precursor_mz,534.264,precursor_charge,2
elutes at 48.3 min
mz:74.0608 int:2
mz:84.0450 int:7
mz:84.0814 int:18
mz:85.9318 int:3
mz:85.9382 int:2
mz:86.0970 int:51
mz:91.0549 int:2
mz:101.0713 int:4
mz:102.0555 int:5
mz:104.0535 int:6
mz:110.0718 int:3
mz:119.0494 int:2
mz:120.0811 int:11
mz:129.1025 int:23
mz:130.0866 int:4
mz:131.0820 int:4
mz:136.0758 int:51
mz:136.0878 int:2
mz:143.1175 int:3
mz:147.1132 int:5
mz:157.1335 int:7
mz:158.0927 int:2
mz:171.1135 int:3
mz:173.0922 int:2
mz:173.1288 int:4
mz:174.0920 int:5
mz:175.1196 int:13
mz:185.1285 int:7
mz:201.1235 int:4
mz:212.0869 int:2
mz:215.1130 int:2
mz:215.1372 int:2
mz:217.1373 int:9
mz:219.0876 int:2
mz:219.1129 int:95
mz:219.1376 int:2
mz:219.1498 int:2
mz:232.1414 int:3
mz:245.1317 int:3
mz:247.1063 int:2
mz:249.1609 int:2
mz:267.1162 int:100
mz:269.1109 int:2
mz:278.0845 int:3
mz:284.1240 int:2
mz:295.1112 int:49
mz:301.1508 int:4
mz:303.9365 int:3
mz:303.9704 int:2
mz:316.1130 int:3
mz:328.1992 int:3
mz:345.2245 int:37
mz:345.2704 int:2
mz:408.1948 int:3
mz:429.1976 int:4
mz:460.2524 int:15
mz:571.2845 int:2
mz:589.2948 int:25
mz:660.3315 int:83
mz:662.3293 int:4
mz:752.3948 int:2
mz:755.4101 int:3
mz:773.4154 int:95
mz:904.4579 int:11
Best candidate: YMIAEDLGR (0.99)
Mods: none
Chemical formula: C46H74N12O15S
Explained intensity: 72%
Cleavages seen: 8 of 8
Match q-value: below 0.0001
Assigned peaks:
m/z 84.0450: immonium E-18
m/z 86.0970: immonium L/I
m/z 102.0555: immonium E
m/z 104.0535: immonium M
m/z 136.0758: immonium Y
m/z 143.1175: internal LG-28
m/z 157.1335: internal IA-28
m/z 158.0927: y1-17
m/z 171.1135: internal LG
m/z 175.1196: y1
m/z 185.1285: internal IA
m/z 215.1130: y2-17
m/z 217.1373: internal MI-28
m/z 232.1414: y2
m/z 245.1317: internal MI
m/z 267.1162: a2
m/z 295.1112: b2
m/z 316.1130: internal AED
m/z 328.1992: y3-17
m/z 345.2245: y3
m/z 408.1948: b3
m/z 429.1976: internal IAED
m/z 460.2524: y4
m/z 571.2845: y5-18
m/z 589.2948: y5
m/z 660.3315: y6
m/z 755.4101: y7-18
m/z 773.4154: y7
m/z 904.4579: y8

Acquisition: Species sampled: Mus musculus. The proteins had been digested by trypsin. Measured on Q Exactive HF (HCD).